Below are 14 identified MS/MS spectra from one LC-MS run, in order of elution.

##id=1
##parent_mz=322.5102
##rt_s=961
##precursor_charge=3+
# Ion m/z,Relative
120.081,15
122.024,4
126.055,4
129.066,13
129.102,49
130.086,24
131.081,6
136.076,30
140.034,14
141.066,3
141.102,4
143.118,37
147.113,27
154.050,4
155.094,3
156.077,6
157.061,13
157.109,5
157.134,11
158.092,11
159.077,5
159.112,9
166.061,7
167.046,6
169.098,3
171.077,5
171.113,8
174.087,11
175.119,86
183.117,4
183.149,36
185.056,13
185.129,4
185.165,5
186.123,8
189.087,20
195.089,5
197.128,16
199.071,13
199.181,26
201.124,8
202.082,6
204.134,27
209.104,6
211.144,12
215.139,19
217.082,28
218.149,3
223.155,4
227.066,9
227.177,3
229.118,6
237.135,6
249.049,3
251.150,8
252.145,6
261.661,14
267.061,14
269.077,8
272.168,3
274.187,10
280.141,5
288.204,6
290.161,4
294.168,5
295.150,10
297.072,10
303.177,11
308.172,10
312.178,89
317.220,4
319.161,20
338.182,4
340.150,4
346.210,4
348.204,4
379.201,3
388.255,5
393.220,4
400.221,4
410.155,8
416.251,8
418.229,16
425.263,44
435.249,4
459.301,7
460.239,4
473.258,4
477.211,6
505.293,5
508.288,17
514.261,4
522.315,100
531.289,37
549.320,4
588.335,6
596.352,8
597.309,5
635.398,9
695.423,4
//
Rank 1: NSELPIHR - 99%
Peak assignments:
ion	m/z
y1-H2O	157.109
y1-NH3	158.092
a2	174.087
y1	175.119
b2-NH3	185.056
b2	202.082
y4^2	261.661
y2-H2O	294.168
y2-NH3	295.150
y2	312.178
internal-PIH	348.204
y3	425.263
y4-NH3	505.293
y4	522.315
y5	635.398

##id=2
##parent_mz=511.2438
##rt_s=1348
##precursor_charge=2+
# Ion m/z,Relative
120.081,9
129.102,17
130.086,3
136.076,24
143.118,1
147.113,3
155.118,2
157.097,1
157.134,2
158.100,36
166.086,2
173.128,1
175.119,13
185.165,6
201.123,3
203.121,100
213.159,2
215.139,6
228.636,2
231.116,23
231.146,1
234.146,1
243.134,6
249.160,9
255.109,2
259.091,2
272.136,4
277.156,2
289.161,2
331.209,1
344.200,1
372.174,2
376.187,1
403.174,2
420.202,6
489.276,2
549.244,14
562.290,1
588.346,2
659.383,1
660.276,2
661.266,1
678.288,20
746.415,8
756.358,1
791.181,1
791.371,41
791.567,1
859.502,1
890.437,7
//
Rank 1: MVLEEMNR - 99%
Peak assignments:
ion	m/z
y1	175.119
internal-VL-CO	185.165
a2	203.121
internal-VL	213.159
internal-LE-CO	215.139
b2	231.116
internal-LE	243.134
internal-EE	259.091
y2-NH3	272.136
y2	289.161
b3	344.200
internal-LEE	372.174
y3-NH3	403.174
y3	420.202
y4	549.244
y5-H2O	660.276
y5-NH3	661.266
y5	678.288
y6	791.371
y7	890.437
Another precursor seems to contribute: YLSAVINSR (2+), giving b2 277.156, y4 489.276, y5 588.346, y6 659.383, y7 746.415, y8 859.502

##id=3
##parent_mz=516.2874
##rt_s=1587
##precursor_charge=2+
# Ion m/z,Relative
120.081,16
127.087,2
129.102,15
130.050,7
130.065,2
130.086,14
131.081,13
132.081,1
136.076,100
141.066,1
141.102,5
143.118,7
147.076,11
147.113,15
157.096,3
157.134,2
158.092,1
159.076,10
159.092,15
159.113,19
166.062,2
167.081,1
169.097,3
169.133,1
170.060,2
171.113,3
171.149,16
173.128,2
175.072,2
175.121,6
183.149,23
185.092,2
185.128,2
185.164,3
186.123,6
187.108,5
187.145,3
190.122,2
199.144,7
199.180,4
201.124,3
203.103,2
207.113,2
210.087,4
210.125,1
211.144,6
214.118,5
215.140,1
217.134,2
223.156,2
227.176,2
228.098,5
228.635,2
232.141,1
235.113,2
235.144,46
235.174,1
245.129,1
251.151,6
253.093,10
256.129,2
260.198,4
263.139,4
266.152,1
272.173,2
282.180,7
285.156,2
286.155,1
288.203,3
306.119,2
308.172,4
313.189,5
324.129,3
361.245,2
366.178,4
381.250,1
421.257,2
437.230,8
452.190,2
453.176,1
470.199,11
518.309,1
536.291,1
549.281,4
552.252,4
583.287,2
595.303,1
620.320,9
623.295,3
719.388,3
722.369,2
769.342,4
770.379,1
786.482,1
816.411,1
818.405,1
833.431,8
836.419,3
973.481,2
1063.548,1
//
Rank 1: VVNVASVMGR - 90%
Peak assignments:
ion	m/z
y1-NH3	158.092
a2	171.149
y1	175.121
b2	199.144
y2	232.141
b3	313.189
y5	549.281
y6	620.320
y7	719.388
y8-NH3	816.411
y8	833.431

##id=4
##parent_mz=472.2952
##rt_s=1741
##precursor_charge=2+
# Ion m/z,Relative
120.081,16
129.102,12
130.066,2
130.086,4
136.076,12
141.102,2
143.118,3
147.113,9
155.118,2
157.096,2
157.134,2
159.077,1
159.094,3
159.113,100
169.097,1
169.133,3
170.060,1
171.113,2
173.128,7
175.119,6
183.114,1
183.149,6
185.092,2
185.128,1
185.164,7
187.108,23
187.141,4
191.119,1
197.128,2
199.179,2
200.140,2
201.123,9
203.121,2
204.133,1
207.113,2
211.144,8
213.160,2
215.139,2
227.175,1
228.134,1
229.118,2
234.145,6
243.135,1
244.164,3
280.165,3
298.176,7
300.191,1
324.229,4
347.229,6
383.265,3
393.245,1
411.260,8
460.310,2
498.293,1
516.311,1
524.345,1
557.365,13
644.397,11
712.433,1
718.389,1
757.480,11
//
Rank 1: SVISPLLSK - 99%
Peak assignments:
ion	m/z
y1-H2O	129.102
y1-NH3	130.086
y1	147.113
internal-SP-CO	157.096
a2	159.113
b2-H2O	169.097
internal-IS-CO	173.128
internal-IS-H2O	183.114
internal-PL-CO	183.149
internal-SP	185.092
internal-VI-CO	185.164
b2	187.108
internal-LL-CO	199.179
internal-IS	201.123
internal-PL	211.144
internal-VI	213.160
internal-LL	227.175
y2	234.145
internal-ISP-H2O	280.165
internal-ISP	298.176
b3	300.191
internal-PLL	324.229
y3	347.229
internal-ISPL	411.260
y4	460.310
y5	557.365
y6	644.397
y7	757.480

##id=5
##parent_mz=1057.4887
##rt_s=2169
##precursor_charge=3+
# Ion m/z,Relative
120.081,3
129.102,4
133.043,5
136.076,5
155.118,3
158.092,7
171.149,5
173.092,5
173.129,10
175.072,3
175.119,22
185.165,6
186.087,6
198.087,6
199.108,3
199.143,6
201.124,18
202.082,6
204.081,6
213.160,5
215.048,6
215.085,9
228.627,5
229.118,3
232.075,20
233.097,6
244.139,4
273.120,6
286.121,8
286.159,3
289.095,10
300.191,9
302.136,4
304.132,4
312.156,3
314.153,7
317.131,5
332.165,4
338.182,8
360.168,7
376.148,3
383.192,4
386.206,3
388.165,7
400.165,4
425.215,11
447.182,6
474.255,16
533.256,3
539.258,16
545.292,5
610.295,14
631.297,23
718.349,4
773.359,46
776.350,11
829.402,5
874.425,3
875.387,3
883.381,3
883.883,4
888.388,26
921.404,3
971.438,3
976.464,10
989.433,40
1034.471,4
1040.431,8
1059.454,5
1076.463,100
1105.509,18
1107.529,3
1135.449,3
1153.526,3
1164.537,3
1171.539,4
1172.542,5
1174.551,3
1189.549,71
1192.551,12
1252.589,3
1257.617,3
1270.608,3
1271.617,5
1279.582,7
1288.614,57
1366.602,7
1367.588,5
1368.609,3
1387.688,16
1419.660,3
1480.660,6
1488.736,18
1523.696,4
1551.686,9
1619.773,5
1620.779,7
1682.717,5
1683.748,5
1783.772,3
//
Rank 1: AC[Carbamidomethyl]GVSRPTFESSSNAMTVVLSTDYANSYR - 99%
Peak assignments:
ion	m/z
Imm-F	120.081
Imm-C(cam)	133.043
Imm-Y	136.076
y1-NH3	158.092
internal-VV-CO	171.149
internal-TV-CO	173.129
internal-SS	175.072
y1	175.119
internal-VL-CO	185.165
internal-NA	186.087
internal-PT	199.108
internal-VV	199.143
internal-TV	201.124
internal-SN	202.082
a2	204.081
internal-VL	213.160
internal-MT-H2O	215.085
b2	232.075
internal-MT	233.097
internal-SR	244.139
internal-SNA	273.120
internal-AMT-H2O	286.121
b3	289.095
internal-TVV	300.191
internal-AMT	304.132
internal-MTV-H2O	314.153
internal-C[Carbamidomethyl]GV	317.131
internal-MTV	332.165
y2	338.182
a4	360.168
internal-SSSN	376.148
b4	388.165
y3	425.215
y4	539.258
y5	610.295
b6	631.297
y6	773.359
b15^2	776.350
b8	829.402
b17-H2O^2	883.381
b17-NH3^2	883.883
y7	888.388
b9	976.464
y8	989.433
y9	1076.463
b10	1105.509
y21^2	1171.539
y10	1189.549
b11	1192.551
b12	1279.582
y11	1288.614
b13	1366.602
y12	1387.688
b14	1480.660
y13	1488.736
a15	1523.696
b15	1551.686
y14	1619.773
y14 M+1	1620.779
b16	1682.717
b17	1783.772

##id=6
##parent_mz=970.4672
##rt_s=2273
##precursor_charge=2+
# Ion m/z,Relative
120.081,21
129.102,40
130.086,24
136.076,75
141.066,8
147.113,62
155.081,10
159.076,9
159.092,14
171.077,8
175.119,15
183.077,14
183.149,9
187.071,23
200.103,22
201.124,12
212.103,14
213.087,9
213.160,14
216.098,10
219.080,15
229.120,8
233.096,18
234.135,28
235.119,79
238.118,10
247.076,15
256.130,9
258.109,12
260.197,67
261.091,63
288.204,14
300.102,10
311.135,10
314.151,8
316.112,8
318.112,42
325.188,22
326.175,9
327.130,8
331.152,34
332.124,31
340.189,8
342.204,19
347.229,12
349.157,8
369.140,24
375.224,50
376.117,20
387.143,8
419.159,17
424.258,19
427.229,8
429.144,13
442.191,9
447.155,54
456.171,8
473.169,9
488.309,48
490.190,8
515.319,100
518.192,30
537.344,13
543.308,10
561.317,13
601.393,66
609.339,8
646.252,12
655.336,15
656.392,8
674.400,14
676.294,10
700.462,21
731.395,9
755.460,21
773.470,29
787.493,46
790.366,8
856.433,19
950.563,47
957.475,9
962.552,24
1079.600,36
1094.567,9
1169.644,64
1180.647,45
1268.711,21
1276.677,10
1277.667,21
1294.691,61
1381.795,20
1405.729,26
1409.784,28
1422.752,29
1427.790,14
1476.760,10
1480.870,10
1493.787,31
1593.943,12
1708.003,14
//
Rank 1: ADMEAQNTEYSVLLDIK - 99%
Peak assignments:
ion	m/z
y1-H2O	129.102
y1-NH3	130.086
Imm-Y	136.076
y1	147.113
a2	159.076
b2	187.071
internal-AQ	200.103
internal-LD-CO	201.124
internal-VL	213.160
internal-NT	216.098
internal-DM-CO	219.080
internal-LD	229.120
internal-ME-CO	233.096
internal-DM	247.076
y2	260.197
internal-ME	261.091
b3-H2O	300.102
b3	318.112
internal-LLD	342.204
y3	375.224
internal-DME	376.117
a4	419.159
b4-H2O	429.144
b4	447.155
y4	488.309
b5	518.192
y5	601.393
b6	646.252
y6	700.462
y7	787.493
y8	950.563
y9	1079.600
y10	1180.647
y11-H2O	1276.677
y11-NH3	1277.667
y11	1294.691
y12-NH3	1405.729
y12	1422.752
y13-NH3	1476.760
y13	1493.787

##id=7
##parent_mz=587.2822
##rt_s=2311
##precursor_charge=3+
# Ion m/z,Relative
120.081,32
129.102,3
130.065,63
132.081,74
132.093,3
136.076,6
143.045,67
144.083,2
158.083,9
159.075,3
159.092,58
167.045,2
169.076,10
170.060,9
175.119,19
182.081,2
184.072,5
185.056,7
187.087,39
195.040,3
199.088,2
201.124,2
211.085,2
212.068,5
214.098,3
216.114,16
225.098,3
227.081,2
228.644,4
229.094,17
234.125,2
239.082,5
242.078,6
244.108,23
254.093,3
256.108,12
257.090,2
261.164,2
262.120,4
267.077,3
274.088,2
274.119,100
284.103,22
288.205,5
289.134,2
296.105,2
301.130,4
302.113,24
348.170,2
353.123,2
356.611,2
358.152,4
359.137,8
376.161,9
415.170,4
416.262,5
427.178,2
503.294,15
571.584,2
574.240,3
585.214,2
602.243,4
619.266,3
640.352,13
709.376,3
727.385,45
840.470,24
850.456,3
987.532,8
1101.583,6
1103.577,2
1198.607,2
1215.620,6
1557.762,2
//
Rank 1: DWGWNNFISHSQLR - 99%
Peak assignments:
ion	m/z
Imm-F	120.081
Imm-W	159.092
y1	175.119
internal-IS	201.124
internal-WG-CO	216.114
internal-SH	225.098
internal-NN	229.094
internal-NF-CO	234.125
internal-WG	244.108
internal-NF	262.120
a2	274.119
b2-H2O	284.103
y2	288.205
internal-WN	301.130
b2	302.113
internal-GWN	358.152
b3	359.137
internal-NNF	376.161
internal-WNN	415.170
y3	416.262
y4	503.294
y5	640.352
y6-H2O	709.376
y6	727.385
y7	840.470
y8	987.532
y9	1101.583
y10-NH3	1198.607
y10	1215.620

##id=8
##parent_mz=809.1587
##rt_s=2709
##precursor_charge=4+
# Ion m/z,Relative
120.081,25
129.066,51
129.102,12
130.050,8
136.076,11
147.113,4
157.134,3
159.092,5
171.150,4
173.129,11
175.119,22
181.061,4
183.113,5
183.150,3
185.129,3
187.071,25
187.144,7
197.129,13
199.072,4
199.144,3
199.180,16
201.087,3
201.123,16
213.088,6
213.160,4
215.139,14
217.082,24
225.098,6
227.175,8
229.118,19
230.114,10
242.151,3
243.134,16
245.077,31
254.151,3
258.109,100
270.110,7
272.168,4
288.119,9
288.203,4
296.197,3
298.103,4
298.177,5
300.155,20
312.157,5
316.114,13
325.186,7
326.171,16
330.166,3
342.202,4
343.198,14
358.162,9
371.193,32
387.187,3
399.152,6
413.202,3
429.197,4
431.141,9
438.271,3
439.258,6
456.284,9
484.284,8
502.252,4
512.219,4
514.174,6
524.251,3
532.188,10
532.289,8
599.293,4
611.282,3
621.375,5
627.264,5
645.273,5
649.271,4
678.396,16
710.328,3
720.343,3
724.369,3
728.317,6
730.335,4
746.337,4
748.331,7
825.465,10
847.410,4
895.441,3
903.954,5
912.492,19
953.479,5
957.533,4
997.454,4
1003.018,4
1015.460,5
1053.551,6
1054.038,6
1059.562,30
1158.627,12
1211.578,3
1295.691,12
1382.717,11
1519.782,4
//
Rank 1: AGELLDEADTLTVVTADHSHVFSFGGYILR - 99%
Peak assignments:
ion	m/z
Imm-F	120.081
b2	129.066
Imm-Y	136.076
internal-VV-CO	171.150
internal-TV-CO	173.129
y1	175.119
internal-TV-H2O	183.113
internal-GE	187.071
internal-TL-CO	187.144
internal-TL-H2O	197.129
internal-DT-H2O	199.072
internal-VV	199.144
internal-LL-CO	199.180
internal-EA	201.087
internal-TV	201.123
internal-TL	215.139
internal-DT	217.082
internal-HS	225.098
internal-LL	227.175
internal-LD	229.118
a3	230.114
internal-EL	243.134
internal-DE	245.077
b3	258.109
internal-ADT-H2O	270.110
internal-ADT	288.119
y2	288.203
internal-DEA-H2O	298.103
internal-GEL	300.155
internal-DTL-H2O	312.157
internal-DEA	316.114
internal-DTL	330.166
internal-LLD	342.202
a4	343.198
internal-LDE	358.162
b4	371.193
internal-VTAD	387.187
internal-LDEA	429.197
internal-DEAD	431.141
a5	456.284
b5	484.284
y5	621.375
y6	678.396
b7-H2O	710.328
y7	825.465
y16-NH3^2	895.441
y16^2	903.954
y8	912.492
y17^2	953.479
b10-H2O	997.454
y18^2	1003.018
b10	1015.460
y19^2	1053.551
y9	1059.562
y10	1158.627
b12-H2O	1211.578
y11	1295.691
y12	1382.717
y13	1519.782

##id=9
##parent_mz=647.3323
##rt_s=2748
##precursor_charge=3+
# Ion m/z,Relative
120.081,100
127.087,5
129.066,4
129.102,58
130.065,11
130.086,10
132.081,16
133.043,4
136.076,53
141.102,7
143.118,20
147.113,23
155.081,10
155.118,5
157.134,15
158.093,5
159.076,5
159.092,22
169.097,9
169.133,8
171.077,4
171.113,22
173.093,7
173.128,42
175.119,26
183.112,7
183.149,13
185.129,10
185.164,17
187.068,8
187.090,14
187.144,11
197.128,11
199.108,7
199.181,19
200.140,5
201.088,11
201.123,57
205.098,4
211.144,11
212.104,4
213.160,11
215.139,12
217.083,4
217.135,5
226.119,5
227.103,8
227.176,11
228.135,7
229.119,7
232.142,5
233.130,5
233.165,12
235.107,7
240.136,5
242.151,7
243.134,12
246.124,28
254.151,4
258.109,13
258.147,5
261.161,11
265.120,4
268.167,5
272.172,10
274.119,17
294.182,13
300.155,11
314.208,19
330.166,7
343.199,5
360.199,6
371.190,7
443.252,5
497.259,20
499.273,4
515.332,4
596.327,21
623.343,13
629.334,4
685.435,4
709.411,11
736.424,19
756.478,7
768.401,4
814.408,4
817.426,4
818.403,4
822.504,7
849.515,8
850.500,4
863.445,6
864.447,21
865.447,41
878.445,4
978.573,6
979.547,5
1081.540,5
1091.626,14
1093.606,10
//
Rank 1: SWAEKEC[Carbamidomethyl]SLILSEIFK - 90%
Peak assignments:
ion	m/z
Imm-F	120.081
y1-H2O	129.102
y1-NH3	130.086
Imm-C(cam)	133.043
y1	147.113
Imm-W	159.092
a2	246.124
b2	274.119
y2	294.182
internal-SLI	314.208
internal-LSE	330.166
y6-NH3^2	360.199
internal-ILSE	443.252
y10-H2O^2	596.327
y5	623.343
y6	736.424
y7	849.515

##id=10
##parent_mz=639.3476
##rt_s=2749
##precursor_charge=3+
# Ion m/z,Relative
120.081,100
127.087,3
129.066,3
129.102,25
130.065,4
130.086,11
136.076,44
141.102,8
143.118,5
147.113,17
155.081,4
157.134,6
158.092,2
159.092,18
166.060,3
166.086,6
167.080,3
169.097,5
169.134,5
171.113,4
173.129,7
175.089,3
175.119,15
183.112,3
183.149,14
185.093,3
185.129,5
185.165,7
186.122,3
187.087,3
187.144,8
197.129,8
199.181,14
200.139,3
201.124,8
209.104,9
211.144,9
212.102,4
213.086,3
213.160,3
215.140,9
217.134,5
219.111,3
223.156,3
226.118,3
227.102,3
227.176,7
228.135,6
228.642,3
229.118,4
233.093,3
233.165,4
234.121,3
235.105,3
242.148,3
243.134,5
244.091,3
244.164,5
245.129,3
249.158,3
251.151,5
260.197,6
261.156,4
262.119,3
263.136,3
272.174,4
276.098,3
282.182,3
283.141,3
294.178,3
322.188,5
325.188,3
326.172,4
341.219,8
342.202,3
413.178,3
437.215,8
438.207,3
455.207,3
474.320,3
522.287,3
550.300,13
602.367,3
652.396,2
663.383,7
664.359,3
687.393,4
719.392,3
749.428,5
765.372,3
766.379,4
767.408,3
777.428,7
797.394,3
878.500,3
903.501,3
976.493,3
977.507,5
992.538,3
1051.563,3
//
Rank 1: AHLDLLNFNEFQTLLK - 99%
Peak assignments:
ion	m/z
Imm-F	120.081
y1-H2O	129.102
y1-NH3	130.086
y1	147.113
y3^2	187.144
b2	209.104
b4^2	219.111
y2	260.197
b3	322.188
internal-LLN	341.219
internal-LDL	342.202
b4	437.215
b5	550.300
b6	663.383
a7	749.428
b7	777.428
y7	878.500
y8	992.538

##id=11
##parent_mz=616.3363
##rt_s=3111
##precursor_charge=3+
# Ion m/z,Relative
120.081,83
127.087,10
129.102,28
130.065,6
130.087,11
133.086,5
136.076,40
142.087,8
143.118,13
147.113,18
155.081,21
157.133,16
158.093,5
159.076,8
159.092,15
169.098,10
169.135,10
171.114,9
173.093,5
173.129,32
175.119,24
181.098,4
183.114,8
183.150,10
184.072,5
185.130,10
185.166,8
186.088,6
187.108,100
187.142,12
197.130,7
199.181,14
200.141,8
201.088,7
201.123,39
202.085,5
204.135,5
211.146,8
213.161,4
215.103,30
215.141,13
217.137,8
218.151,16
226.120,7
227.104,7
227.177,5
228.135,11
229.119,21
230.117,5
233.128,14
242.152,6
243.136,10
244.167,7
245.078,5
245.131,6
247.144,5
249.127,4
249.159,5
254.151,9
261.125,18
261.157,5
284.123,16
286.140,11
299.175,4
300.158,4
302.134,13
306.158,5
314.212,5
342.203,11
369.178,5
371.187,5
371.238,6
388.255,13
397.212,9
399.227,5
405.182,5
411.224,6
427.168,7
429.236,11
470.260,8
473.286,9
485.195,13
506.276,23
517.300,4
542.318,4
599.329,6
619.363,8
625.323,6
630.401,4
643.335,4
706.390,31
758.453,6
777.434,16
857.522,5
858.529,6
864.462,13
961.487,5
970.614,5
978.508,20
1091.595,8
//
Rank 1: DVSLIDLLNSASISIMR - 99%
Peak assignments:
ion	m/z
y1-NH3	158.093
y1	175.119
a2	187.108
b2	215.103
y4-NH3^2	245.131
b3-H2O	284.123
b3	302.134
y2	306.158
internal-LID	342.203
b4-H2O	397.212
internal-SLID	429.236
y4	506.276
y5	619.363
b6-H2O	625.323
b6	643.335
y6	706.390
y7	777.434
y8	864.462
y9-NH3	961.487
y9	978.508
y10	1091.595

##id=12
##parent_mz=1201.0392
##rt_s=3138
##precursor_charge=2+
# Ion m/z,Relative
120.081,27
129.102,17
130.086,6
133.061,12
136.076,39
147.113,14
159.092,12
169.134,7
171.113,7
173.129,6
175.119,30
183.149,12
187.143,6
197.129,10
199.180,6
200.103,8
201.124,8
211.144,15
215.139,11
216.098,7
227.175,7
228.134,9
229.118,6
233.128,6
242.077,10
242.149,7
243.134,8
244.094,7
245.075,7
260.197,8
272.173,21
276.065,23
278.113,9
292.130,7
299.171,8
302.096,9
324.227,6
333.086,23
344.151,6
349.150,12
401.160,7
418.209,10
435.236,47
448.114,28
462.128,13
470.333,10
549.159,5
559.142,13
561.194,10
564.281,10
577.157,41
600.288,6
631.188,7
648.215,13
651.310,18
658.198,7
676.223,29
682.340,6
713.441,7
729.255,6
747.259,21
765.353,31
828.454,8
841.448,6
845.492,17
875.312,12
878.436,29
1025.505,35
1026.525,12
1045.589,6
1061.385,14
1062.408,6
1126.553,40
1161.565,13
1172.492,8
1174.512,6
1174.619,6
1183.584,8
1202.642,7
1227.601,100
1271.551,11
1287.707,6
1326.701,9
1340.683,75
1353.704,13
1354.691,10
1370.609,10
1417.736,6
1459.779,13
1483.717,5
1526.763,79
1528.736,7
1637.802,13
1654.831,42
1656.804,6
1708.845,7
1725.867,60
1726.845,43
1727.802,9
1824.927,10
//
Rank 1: DC[Carbamidomethyl]GDEVAQWITTFLNSEPYR - 99%
Peak assignments:
ion	m/z
Imm-F	120.081
Imm-Y	136.076
Imm-W	159.092
internal-VA	171.113
y1	175.119
internal-IT-CO	187.143
internal-IT-H2O	197.129
internal-AQ	200.103
internal-EV-CO	201.124
internal-IT	215.139
internal-LN	228.134
internal-EV	229.118
internal-DE	245.075
b2	276.065
internal-VAQ	299.171
internal-GDE	302.096
b3	333.086
y3-NH3	418.209
y3	435.236
b4	448.114
internal-C[Carbamidomethyl]GDE	462.128
a5	549.159
b5-H2O	559.142
y4	564.281
b5	577.157
y5	651.310
b6	676.223
b7-H2O	729.255
b7	747.259
y6	765.353
b8	875.312
y7	878.436
y8	1025.505
y9	1126.553
y10	1227.601
y11	1340.683
y12	1526.763
y13-NH3	1637.802
y13	1654.831
y14-NH3	1708.845
y14	1725.867
y15	1824.927

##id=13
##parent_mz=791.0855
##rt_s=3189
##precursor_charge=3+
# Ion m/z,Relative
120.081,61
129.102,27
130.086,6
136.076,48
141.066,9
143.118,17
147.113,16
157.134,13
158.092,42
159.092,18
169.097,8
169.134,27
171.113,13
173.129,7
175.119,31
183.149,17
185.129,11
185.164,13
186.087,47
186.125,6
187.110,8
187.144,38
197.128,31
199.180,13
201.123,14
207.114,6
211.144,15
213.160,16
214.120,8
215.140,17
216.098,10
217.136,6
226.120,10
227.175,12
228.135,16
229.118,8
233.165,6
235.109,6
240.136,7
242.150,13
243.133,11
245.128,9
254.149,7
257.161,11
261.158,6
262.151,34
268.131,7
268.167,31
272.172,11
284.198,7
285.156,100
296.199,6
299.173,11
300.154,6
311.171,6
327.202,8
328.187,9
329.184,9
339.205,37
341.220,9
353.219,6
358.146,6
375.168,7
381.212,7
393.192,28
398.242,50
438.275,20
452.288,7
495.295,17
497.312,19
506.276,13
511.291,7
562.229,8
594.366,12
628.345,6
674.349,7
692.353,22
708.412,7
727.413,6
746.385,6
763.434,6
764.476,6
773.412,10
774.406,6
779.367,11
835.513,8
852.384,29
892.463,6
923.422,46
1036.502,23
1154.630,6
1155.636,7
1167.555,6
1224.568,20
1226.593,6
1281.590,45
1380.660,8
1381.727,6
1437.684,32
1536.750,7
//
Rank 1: NAVLVPVAAVGVGGMLAC[Carbamidomethyl]WLMSR - 99%
Peak assignments:
ion	m/z
internal-AV-CO	143.118
internal-LA-CO	157.134
a2	158.092
Imm-W	159.092
internal-VP-CO	169.134
internal-AV	171.113
y1	175.119
internal-LA	185.129
internal-VL-CO	185.164
b2	186.087
internal-VP	197.128
internal-VL	213.160
internal-GVG	214.120
internal-AVG	228.135
internal-VAA	242.150
y2-NH3	245.128
a3	257.161
y2	262.151
b3-NH3	268.131
internal-PVA	268.167
internal-AVL	284.198
b3	285.156
internal-VPV	296.199
internal-AAVG	299.173
internal-AVGV	327.202
internal-PVAA	339.205
internal-VAAV	341.220
b4-NH3	381.212
y3	393.192
b4	398.242
internal-PVAAV	438.275
internal-PVAAVG	495.295
b5	497.312
y4	506.276
b6	594.366
y5-H2O	674.349
y5	692.353
b8	764.476
b9	835.513
y6	852.384
y7	923.422
y8	1036.502
y9	1167.555
y10	1224.568
y11	1281.590
y12	1380.660
y13	1437.684
y14	1536.750

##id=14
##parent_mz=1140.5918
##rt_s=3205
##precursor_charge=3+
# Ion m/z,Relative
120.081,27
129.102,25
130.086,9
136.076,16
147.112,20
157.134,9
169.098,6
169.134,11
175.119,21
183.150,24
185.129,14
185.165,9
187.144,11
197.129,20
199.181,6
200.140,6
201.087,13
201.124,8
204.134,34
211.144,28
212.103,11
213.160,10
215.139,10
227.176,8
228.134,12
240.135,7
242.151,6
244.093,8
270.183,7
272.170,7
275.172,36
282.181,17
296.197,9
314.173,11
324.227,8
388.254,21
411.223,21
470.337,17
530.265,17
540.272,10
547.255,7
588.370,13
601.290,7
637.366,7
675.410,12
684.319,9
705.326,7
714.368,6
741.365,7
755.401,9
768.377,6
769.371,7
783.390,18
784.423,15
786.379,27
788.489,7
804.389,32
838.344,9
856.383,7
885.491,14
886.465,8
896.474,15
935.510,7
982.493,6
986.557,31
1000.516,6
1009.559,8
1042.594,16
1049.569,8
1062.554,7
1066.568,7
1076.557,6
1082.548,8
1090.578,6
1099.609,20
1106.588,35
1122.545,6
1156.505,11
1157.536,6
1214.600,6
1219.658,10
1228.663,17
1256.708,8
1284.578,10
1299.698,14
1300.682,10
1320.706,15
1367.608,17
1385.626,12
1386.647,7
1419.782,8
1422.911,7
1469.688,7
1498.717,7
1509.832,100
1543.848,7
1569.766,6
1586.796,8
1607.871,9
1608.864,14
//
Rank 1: EKGFDQVPVVDESGVILGMVTLGNM[Oxidation]LSSLLAGK - 90%
Peak assignments:
ion	m/z
Imm-F	120.081
y1-H2O	129.102
y1-NH3	130.086
y1	147.112
y2	204.134
b2-H2O	240.135
internal-LAG	242.151
internal-GVI	270.183
y3	275.172
internal-VPV	296.197
internal-VVD	314.173
y4	388.254
internal-PVVD	411.223
y6	588.370
y7	675.410
b6	705.326
b7-H2O	786.379
y8	788.489
b7	804.389
y9	935.510
b9-H2O	982.493
y20-H2O^2	986.557
b9	1000.516
y11-CH4SO	1042.594
y10	1049.569
b10-NH3	1082.548
y11	1106.588
b11	1214.600
y12	1219.658
y26-H2O^2	1299.698
y13	1320.706
y14	1419.782
b14-H2O	1469.688
y16-CH4SO	1543.848
b15-NH3	1569.766
b15	1586.796
y16	1607.871
y16 M+1	1608.864

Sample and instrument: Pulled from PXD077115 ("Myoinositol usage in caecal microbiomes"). Organism: Gallus gallus. Sample details: material: enrichment culture cell pellet from caecal digesta; treatment: 13C-labelled myo-inositol, 1 mM; dose: 1 mM; time: 8 hour incubation; medium: anaerobic minimal medium, 39 °C. Digestion was done with trypsin. Instrument: Q Exactive HF; fragmentation: HCD.